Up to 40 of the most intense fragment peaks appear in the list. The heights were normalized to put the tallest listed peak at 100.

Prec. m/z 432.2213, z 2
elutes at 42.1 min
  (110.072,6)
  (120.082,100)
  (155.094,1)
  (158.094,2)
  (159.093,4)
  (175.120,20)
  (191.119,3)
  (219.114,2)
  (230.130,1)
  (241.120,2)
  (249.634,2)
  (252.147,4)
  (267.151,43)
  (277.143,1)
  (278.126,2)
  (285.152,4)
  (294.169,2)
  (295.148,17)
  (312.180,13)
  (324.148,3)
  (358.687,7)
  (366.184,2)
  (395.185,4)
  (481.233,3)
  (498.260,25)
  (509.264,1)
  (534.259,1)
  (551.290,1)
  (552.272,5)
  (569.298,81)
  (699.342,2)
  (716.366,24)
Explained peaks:
175.120 → y1
312.180 → y2
498.260 → y3
569.298 → y4
285.152 → y4 2+
716.366 → y5
358.687 → y5 2+
295.148 → b2
366.184 → b3
158.094 → y1-NH3
294.169 → y2-H2O
481.233 → y3-NH3
551.290 → y4-H2O
552.272 → y4-NH3
699.342 → y5-NH3
267.151 → a2
191.119 → int(FA-CO)
219.114 → int(FA)
324.148 → int(WH)
395.185 → int(AWH)
110.072 → H immonium
120.082 → F immonium
159.093 → W immonium
Likeliest peptide: FFAWHR, probability 0.99
Formula: C44H54N12O7
Calculated monoisotopic mass: 862.4238 Da
Precursor mass error: +4.9 ppm
Explained intensity: 96%
Backbone bonds with an ion: 5 of 5
Protein match: C-type lectin domain family 11 member A (CLEC11A, Q9Y240)
Measured neutral mass: 862.428 Da
Residues whose order the peaks leave open: none

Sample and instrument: The sample was taken from Homo sapiens. Peptides were fragmented with HCD.